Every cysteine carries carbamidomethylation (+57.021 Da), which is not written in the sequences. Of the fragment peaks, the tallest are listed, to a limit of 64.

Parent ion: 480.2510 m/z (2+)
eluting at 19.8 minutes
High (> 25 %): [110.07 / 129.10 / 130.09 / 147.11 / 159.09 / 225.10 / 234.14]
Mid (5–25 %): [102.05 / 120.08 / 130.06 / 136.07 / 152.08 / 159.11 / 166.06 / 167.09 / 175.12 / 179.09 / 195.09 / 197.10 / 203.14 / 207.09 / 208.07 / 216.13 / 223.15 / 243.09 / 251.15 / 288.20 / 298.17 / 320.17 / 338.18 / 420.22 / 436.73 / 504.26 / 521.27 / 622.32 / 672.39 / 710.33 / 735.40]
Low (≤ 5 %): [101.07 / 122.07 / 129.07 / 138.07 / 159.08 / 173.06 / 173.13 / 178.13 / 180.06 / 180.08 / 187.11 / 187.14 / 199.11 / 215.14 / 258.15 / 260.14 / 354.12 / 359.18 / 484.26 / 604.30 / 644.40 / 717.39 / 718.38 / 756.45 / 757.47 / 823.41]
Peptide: SHLTTWSK
Chance of being right: 99%
Chemical formula: C43H66N12O13
Mass error: +0.2 ppm
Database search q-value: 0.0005
Precursor neutral mass: 958.487 Da
Fragment ions:
110.07,imm(H)
129.10,y1-H2O
130.09,y1-NH3
147.11,y1
159.09,imm(W)
187.14,LT-CO internal
197.10,a2
207.09,b2-H2O
215.14,LT internal
216.13,y2-H2O
223.15,HL-CO internal
225.10,b2
234.14,y2
251.15,HL internal
320.17,b3-H2O
338.18,b3
420.22,y3
436.73,y7++
521.27,y4
604.30,y5-H2O
622.32,y5
717.39,y6-H2O
718.38,y6-NH3
735.40,y6

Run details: Proteins were digested with trypsin. Instrument and fragmentation method: Q Exactive, HCD.